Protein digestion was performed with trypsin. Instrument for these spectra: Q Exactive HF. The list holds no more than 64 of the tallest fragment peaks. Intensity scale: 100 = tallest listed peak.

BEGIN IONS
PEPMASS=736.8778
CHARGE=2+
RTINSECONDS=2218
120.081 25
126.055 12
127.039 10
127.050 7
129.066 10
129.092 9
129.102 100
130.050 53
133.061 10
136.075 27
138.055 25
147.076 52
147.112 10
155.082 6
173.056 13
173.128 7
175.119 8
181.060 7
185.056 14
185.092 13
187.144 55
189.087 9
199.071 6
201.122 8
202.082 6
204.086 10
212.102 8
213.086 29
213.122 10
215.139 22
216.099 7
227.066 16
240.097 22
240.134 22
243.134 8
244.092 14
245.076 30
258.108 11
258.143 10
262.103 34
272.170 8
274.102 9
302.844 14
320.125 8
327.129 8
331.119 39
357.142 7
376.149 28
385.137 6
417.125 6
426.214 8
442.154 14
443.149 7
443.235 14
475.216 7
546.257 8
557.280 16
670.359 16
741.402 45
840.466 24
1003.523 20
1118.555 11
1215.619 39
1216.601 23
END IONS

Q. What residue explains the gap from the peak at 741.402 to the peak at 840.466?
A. The spacing of 99.064 matches valine (V), whose residue mass is 99.068.

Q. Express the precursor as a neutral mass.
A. 1471.741 Da; that is (m/z − 1.00728) times 2.

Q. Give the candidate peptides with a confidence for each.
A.
  KEPDYVAINPNGR (very high)

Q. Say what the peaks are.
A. imm. Y at 136.075; y(1) at 175.119; b(2)-H2O at 240.134; b(2) at 258.143; internal PDY at 376.149; y(4)-NH3 at 426.214; y(4) at 443.235; internal PDYV at 475.216; internal PDYVA at 546.257; y(5) at 557.280; y(6) at 670.359; y(7) at 741.402; y(8) at 840.466; y(9) at 1003.523; y(10) at 1118.555; y(11) at 1215.619

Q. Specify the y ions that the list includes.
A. y1, y4, y5, y6, y7, y8, y9, y10 and y11.